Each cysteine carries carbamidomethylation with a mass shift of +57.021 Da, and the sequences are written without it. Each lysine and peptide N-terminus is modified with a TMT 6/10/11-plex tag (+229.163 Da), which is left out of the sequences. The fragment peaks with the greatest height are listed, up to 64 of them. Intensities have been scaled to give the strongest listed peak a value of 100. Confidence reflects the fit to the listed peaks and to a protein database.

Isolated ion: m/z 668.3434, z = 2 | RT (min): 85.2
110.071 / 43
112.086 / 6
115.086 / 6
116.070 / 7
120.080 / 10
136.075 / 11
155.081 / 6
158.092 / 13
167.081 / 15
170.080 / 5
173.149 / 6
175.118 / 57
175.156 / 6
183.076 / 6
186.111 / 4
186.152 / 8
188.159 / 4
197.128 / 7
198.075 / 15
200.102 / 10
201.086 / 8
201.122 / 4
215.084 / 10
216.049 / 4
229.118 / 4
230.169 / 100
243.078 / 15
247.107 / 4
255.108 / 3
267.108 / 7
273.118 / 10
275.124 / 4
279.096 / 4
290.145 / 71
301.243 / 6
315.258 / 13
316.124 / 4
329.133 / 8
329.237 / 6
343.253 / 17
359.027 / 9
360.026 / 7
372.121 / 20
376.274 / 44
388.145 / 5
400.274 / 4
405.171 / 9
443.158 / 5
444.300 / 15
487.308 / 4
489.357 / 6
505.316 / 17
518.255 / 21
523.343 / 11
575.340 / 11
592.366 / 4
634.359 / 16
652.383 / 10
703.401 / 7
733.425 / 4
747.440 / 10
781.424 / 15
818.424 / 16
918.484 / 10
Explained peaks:
  175.118 y1
  290.145 y2
  405.171 y3
  518.255 y4
  343.253 b1
  444.300 b2
  575.340 b3
  703.401 b4
  818.424 b5
  158.092 y1-NH3
  273.118 y2-NH3
  388.145 y3-NH3
  315.258 a1
  112.086 imm(R-NH3)
  230.169 intact tag
Suggested sequence: LTMQN[Deamidated]LN[Deamidated]DR
How sure: medium
Competing matches: ITMQN[Deamidated]LN[Deamidated]DR [very low]
Precursor neutral mass: 1334.672 Da

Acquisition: Derived from Homo sapiens. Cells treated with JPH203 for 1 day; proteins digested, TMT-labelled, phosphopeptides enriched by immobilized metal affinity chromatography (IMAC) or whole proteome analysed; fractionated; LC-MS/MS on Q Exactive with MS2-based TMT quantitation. Experimental condition: strain: HuCCT1; material: biliary tract cancer cells; extract: whole proteome. Protein digestion was performed with trypsin. The instrument in this experiment was Q Exactive.